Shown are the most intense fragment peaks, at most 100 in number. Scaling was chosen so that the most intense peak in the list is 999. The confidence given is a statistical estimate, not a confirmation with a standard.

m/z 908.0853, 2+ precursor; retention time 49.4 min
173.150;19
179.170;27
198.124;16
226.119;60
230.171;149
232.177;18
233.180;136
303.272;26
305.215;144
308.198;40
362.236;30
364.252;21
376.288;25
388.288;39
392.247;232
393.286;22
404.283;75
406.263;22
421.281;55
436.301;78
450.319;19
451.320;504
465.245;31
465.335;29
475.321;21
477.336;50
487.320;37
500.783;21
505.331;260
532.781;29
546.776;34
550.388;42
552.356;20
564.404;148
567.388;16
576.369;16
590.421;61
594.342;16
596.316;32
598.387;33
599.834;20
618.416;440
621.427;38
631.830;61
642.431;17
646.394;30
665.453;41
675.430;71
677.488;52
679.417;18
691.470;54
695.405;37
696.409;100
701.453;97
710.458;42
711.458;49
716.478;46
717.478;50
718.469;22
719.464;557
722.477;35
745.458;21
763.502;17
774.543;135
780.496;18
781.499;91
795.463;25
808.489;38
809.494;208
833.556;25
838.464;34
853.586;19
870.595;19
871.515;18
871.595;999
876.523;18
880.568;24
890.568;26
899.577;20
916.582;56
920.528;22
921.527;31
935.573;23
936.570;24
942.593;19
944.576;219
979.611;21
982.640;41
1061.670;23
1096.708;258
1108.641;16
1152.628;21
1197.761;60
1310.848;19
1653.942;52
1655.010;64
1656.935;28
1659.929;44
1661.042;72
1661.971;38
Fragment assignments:
451.320	y1 +K[+304.2071]
564.404	y2 +L
677.488	y3 +L
774.543	y4 +P
871.595	y5 +P
436.301	y5^2
1096.708	y7 +PQ
1197.761	y8 +T
1310.848	y9 +L
392.247	b1 +[+304.2071]-S
505.331	b2 +L
618.416	b3 +L
719.464	b4 +T
944.576	b6 +PQ
487.320	b2-H2O
701.453	b4-H2O
364.252	a1
477.336	a2
590.421	a3
691.470	a4
916.582	a6
899.577	p-NH3^2
198.124	PQ-CO internal
226.119	PQ internal
308.198	PPL internal
421.281	PPLL internal
646.394	PQPPLL internal
305.215	tag ion
Candidate sequences:
- [+304.2071]-SLLTPQPPLLK[+304.2071]: 0.99
Modified residues: a TMTpro tag on the N-terminus and a TMTpro tag on K11
Elemental formula: C73[13C]14H149N15[15N]4O21
Mass error: +1.9 ppm
Share of listed intensity explained: 63%
Bond coverage: 9 of 10
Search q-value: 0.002
Organism: Homo sapiens

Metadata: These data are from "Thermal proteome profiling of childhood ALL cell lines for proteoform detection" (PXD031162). Source species: Homo sapiens. Experimental condition: material: cells; health: childhood B cell precursor acute lymphoblastic leukemia; extract: soluble protein after heat treatment; fraction: 56. The proteins had been digested by trypsin. MS2 spectra: HCD, acquired on Q Exactive HF.